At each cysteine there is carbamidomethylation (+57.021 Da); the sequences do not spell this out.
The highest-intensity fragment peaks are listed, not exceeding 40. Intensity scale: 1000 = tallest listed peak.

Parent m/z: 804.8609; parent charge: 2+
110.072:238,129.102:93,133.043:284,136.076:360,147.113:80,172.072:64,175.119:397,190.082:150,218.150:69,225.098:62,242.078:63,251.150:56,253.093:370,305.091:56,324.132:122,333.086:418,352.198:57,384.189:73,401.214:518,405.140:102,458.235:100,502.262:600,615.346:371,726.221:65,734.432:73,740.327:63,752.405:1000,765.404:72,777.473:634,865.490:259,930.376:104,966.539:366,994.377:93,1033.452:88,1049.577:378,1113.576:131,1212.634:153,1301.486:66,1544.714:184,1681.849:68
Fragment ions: 175.119: y1 | 401.214: y3 | 502.262: y4 | 615.346: y5 | 752.405: y6 | 865.490: y7 | 966.539: y8 | 1113.576: y9 | 333.086: b3 | 994.377: b8 | 384.189: y3-NH3 | 1049.577: y9-CH4SO | 1212.634: y10-CH4SO | 726.221: b6-H2O | 930.376: b8-CH4SO | 305.091: a3 | 251.150: internal IH | 352.198: internal TIH | 110.072: immonium H | 133.043: immonium C(cam) | 136.076: immonium Y
Plausible peptides:
1. DGCYM[Oxidation]TIHITPER	99%
Calculated mass: 1607.7072 Da
Precursor error: +0.0 ppm
Intensity explained: 70%
Bonds covered: 9 of 12
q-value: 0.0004
Measured neutral mass: 1607.707 Da
Stretches of unproven order: D1-C3, P11-E12

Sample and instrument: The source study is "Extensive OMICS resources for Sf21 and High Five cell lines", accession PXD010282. Species in the dataset: Spodoptera frugiperda and Trichoplusia ni. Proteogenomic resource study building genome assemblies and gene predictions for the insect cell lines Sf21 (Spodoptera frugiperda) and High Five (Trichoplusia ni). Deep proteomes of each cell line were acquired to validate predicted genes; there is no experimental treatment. Peptides were produced with trypsin as the protease. Where isotope peaks gave a fragment's charge, it was converted to its singly charged m/z.